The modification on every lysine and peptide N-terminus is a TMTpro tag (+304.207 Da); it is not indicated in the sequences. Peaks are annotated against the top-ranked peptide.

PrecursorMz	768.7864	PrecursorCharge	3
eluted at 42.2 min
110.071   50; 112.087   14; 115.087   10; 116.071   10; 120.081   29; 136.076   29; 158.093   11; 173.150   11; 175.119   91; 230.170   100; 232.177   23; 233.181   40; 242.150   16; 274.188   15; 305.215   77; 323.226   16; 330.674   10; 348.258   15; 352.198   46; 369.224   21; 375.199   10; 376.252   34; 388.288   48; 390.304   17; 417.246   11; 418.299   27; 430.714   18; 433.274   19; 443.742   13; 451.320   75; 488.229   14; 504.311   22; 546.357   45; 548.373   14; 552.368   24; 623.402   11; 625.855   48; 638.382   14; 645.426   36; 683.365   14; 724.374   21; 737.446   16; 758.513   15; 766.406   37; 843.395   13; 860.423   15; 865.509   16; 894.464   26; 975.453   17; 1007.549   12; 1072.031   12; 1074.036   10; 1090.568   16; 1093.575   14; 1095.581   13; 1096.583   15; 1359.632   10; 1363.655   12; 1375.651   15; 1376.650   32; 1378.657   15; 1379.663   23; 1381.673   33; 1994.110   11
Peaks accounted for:
y1 451.320
y2 552.368
y3 623.402
y4 737.446
y4++ 369.224
y5 865.509
b1 376.252
b2 433.274
b3 504.311
b5 766.406
b6 894.464
b7 1007.549
a1 348.258
imm F 120.081
tag ion 305.215
ID: AGAFDQLKQNATK (very high)
Modified residues: only the fixed ones | Elemental formula: C84[13C]21H173N21[15N]6O29 | Bonds covered: 11 of 12 | Protein match: Signal recognition particle subunit SRP54 (SRP54, P61011) | Taxon: Homo sapiens | Precursor neutral mass: 2303.337 Da | Residues whose order the peaks leave open: F4-D5

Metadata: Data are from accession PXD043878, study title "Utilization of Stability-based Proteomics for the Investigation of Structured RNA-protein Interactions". The sample was obtained from Homo sapiens. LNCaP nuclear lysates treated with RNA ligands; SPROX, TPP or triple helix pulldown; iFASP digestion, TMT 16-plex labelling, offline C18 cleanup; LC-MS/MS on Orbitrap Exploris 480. Sample details: strain: LNCaP; material: nuclear lysate. Protease for the digest: trypsin. The measurements used Orbitrap Exploris 480 as the mass spectrometer and HCD for fragmentation.